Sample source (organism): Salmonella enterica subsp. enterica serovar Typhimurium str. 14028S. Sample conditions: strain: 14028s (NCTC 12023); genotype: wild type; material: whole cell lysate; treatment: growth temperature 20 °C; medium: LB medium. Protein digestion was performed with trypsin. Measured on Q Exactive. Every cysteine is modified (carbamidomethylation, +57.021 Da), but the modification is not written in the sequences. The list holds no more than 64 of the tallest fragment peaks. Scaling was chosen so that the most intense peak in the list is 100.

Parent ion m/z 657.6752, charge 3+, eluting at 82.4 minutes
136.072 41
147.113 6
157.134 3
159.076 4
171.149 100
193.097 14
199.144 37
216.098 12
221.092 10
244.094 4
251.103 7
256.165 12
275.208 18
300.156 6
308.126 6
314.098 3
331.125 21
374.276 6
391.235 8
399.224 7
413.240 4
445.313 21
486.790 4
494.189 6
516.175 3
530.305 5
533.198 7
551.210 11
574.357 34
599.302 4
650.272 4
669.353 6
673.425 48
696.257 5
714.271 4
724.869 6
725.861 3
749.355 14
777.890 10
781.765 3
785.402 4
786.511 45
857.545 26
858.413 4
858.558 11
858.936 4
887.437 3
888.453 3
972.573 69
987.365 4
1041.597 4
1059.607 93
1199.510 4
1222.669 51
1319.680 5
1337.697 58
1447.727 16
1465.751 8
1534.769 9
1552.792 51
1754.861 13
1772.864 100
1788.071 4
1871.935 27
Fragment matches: 147.11: y1+, 275.21: y2+, 374.28: y3+, 445.31: y4+, 574.36: y5+, 673.43: y6+, 786.51: y7+, 857.55: y8+, 972.57: y9+, 486.79: y9++, 1059.61: y10+, 530.31: y10++, 1222.67: y11+, 1337.70: y12+, 669.35: y12++, 1465.75: y13+, 1552.79: y14+, 1772.86: y16+, 1871.94: y17+, 199.14: b2+, 256.17: b3+, 749.36: b7+, 1041.60: y10-H2O+, 1319.68: y12-H2O+, 1447.73: y13-H2O+, 724.87: y13-NH3++, 1534.77: y14-H2O+, 1754.86: y16-H2O+, 171.15: a2+, 193.10: int. GY-CO, 216.10: int. SQ, 221.09: int. GY, 244.09: int. QD, 251.10: int. YS, 300.16: int. N[Deamidated]AI, 308.13: int. GYS, 331.13: int. SQD, 399.22: int. N[Deamidated]AIV, 413.24: int. AIVE, 494.19: int. YSQD
Peptide candidates: {"VVGYSQDYSN[Deamidated]AIVEAVKK": 0.99}
Formula: C88H139N21O30 | Calculated monoisotopic mass: 1969.9997 Da | Mass error: +2.1 ppm | Explained intensity: 86% | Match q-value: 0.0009